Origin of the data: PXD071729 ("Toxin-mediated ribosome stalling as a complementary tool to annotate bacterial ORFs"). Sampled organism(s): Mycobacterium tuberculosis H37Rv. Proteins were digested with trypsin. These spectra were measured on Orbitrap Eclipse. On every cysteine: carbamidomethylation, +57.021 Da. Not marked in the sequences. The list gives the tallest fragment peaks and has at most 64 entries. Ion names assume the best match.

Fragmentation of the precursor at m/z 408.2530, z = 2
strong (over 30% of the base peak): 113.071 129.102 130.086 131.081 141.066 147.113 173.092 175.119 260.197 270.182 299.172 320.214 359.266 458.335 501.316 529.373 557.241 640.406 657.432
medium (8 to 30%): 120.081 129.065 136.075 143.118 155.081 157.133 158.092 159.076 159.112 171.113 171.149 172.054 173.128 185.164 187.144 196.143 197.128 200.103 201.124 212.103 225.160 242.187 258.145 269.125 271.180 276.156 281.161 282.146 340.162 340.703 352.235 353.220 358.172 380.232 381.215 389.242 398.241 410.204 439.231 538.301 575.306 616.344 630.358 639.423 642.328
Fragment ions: y1-18 = 129.102; y1-17 = 130.086; a2 = 131.081; b2-18 = 141.066; int(AV-28) = 143.118; y1 = 147.113; b2 = 159.076; int(AV) = 171.113; int(QA) = 200.103; y2-18 = 242.187; y2 = 260.197; b3-18 = 269.125; int(AVV) = 270.182; int(QAV) = 299.172; b4-18 = 340.162; b4 = 358.172; y3 = 359.266; int(QAVV) = 398.241; b5-18 = 439.231; y4 = 458.335; y5 = 529.373; b6-18 = 538.301; y6-17 = 640.406; y6 = 657.432
First choice: GTQAVVLK
Conf.: 99%
Modifications: none; Chemical formula: C36H66N10O11; Mass error: +0.2 ppm; Matched intensity: 57%; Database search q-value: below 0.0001; Protein match: Immunogenic protein MPT64 (mpt64, P9WIN9); Residues: 108-115; Taxon: Mycobacterium tuberculosis; Residues whose order the peaks leave open: G1-T2